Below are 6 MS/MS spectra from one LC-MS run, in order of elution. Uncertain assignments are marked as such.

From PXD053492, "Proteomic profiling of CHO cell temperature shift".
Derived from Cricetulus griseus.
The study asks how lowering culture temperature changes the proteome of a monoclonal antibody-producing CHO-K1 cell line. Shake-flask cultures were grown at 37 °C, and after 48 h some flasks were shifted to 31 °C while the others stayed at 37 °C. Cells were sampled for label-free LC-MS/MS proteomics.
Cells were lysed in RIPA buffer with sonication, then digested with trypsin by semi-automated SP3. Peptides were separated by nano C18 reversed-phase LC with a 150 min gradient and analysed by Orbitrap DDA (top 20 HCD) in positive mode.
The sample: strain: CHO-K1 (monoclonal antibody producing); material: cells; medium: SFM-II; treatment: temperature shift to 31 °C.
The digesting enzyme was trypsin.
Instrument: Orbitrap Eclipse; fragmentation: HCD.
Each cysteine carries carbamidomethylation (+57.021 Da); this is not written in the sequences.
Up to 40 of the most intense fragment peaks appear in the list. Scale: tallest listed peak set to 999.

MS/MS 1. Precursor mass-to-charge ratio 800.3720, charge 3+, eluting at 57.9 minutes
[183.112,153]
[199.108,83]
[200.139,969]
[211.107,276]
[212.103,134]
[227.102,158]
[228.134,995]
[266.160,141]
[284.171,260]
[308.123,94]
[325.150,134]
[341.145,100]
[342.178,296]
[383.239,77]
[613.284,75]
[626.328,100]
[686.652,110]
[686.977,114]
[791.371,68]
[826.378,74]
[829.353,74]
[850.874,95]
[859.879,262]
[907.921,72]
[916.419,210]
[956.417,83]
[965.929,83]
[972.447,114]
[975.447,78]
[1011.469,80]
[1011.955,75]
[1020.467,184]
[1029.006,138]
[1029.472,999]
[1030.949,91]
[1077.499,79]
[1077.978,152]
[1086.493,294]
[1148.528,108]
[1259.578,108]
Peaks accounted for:
284.171 → y_2+
383.239 → y_3+
626.328 → y_5+
972.447 → y_7+
859.879 → y_14++
916.419 → y_15++
1029.472 → y_17++
686.652 → y_17+++
1086.493 → y_18++
228.134 → b_2+
342.178 → b_3+
266.160 → y_2-H2O+
826.378 → y_6-H2O+
850.874 → y_14-H2O++
907.921 → y_15-NH3++
1020.467 → y_17-H2O++
1077.499 → y_18-H2O++
1077.978 → y_18-NH3++
211.107 → b_2-NH3+
325.150 → b_3-NH3+
200.139 → a_2+
199.108 → int. PE-CO
212.103 → int. NP
227.102 → int. PE
341.145 → int. NPE
613.284 → int. PELGTD
Candidates:
1) NLNPELGTDTDKEQW[Dioxidation]NEVHK (tentative, 40%)

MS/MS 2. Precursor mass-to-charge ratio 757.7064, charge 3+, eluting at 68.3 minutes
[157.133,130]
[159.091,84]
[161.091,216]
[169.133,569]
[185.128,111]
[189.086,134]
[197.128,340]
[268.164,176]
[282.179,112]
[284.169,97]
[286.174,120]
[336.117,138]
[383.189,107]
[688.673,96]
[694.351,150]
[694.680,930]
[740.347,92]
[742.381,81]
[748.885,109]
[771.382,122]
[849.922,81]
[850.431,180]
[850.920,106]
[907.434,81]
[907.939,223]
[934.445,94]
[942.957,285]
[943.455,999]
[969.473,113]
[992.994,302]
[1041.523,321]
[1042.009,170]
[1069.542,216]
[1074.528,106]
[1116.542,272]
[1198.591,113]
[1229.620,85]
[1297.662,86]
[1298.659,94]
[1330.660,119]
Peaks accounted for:
284.169 → y_2+
1198.591 → y_10+
1297.662 → y_11+
742.381 → y_12++
849.922 → y_15++
907.434 → y_16++
942.957 → y_17++
189.086 → b_2+
934.445 → y_17-NH3++
161.091 → a_2+
159.091 → imm W
850.431 → y_15++ iso1
907.939 → y_16++ iso1
943.455 → y_17++ iso1
1298.659 → y_11+ iso1
Candidates:
1) TSPVADSAGWVDVDKDTLQHK at M+2 (good, 90%)
Modifications: none | Matched intensity: 36% | Bond coverage: 8 of 20

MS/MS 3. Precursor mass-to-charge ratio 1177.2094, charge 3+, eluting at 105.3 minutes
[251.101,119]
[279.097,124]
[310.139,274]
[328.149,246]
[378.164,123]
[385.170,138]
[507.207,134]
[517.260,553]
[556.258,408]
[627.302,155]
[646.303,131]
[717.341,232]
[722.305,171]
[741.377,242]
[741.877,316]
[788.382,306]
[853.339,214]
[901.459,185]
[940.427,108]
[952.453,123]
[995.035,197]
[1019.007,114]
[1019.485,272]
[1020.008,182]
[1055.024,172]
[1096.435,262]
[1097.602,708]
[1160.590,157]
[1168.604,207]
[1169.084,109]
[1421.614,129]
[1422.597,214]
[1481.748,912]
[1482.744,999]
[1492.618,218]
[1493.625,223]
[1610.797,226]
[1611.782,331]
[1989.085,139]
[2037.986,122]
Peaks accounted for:
517.260 → y_5+
646.303 → y_6+
717.341 → y_7+
788.382 → y_8+
901.459 → y_9+
1097.602 → y_11+
1168.604 → y_12+
1481.748 → y_15+
741.377 → y_15++
1610.797 → y_16+
1019.007 → y_20++
279.097 → b_2+
378.164 → b_3+
507.207 → b_4+
722.305 → b_6+
853.339 → b_7+
1096.435 → b_9+
1421.614 → b_12+
1492.618 → b_13+
251.101 → a_2+
310.139 → int. PET-H2O
328.149 → int. PET
385.170 → int. PSEA
556.258 → int. PETVE
741.877 → y_15++ iso1
1482.744 → y_15+ iso1
1493.625 → b_13+ iso1
Candidates:
1) DYVESQMQDPEVAPETVEPSEAPVLAAEPTGDK at M+1 (firm, 99%)
Modifications: none | Matched intensity: 78% | Bond coverage: 17 of 32

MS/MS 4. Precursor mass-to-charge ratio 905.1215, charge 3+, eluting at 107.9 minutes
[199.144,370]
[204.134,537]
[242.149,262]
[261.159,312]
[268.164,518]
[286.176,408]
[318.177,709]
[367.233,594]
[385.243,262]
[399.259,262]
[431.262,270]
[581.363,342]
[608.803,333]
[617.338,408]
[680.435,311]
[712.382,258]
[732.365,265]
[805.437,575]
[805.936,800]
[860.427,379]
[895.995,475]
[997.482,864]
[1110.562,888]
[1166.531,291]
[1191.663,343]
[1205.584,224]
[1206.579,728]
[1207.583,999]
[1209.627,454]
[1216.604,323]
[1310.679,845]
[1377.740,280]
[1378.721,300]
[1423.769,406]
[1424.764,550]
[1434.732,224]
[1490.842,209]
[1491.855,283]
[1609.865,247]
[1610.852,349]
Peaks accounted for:
1216.604 → y_12+
608.803 → y_12++
242.149 → b_2+
385.243 → y_4-NH3+
Candidates:
1) IQWVDDTHAIGIFPCQASAAEALAK at M+1 (speculative, 25%)

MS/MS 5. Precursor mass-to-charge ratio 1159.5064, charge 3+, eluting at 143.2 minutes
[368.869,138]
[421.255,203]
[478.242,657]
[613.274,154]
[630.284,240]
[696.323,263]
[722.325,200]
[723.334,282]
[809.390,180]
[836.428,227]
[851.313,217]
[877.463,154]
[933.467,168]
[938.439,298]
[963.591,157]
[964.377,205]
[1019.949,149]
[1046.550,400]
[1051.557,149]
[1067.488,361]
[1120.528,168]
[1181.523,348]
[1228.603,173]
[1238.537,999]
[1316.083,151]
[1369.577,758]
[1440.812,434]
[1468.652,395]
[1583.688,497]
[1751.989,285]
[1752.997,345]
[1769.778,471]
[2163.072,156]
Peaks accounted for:
421.255 → y_3+
696.323 → y_5+
809.390 → y_6+
938.439 → y_7+
1067.488 → y_8+
1181.523 → y_9+
1238.537 → y_10+
1369.577 → y_11+
1468.652 → y_12+
1583.688 → y_13+
1769.778 → y_14+
851.313 → b_7+
964.377 → b_8+
Candidates:
1) SEEDDQFIILACDGIWDVMGNEELCDFVR at M+1 (good, 90%)
Modifications: only the fixed ones | Matched intensity: 52% | Bond coverage: 13 of 28

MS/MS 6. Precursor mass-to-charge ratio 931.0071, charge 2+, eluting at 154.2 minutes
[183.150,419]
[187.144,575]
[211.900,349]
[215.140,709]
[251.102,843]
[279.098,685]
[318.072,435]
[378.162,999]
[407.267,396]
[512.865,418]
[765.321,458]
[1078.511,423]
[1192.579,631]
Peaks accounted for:
279.098 → b_2+
378.162 → b_3+
765.321 → b_6+
1078.511 → b_9+
1192.579 → b_10+
251.102 → a_2+
187.144 → int. LT-CO
215.140 → int. LT
Candidates:
1) DYVLNCSILNPLLTLL (fair, 70%)